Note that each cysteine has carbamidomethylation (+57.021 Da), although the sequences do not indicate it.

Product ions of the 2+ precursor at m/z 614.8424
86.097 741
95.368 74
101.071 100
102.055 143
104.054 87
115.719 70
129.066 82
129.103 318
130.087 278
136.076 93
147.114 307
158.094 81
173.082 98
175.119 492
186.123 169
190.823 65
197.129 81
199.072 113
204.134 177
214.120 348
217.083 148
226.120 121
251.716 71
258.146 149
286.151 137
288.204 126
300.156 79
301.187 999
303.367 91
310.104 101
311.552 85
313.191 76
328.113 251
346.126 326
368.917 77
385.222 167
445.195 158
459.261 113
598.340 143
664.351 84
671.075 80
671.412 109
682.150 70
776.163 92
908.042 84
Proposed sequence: [+42.0106]-SSEVLLVSAPGK 99%
Modifications: acetylation on the N-terminus
Monoisotopic mass: 1227.6711 Da
Explained intensity: 59%
Backbone bonds with an ion: 8 of 11
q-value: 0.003
Neutral mass: 1227.670 Da
Order not fixed by the main ion series: S1-S2, L6-V7, S8-A9
Marked peaks: 301.187 is y3, 86.097 is imm L/I, 346.126 is b3, 129.103 is y1-18, 147.114 is y1, 130.087 is y1-17, 328.113 is b3-18, 204.134 is y2, 186.123 is y2-18, 445.195 is b4, 258.146 is int(VSA), 217.083 is b2, 102.055 is a1, 226.120 is int(APG), 459.261 is y5, 199.072 is b2-18, 671.412 is y7

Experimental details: Species sampled: Felis catus. The proteins were cleaved with trypsin. Fragmentation by HCD; spectra measured on Q Exactive HF.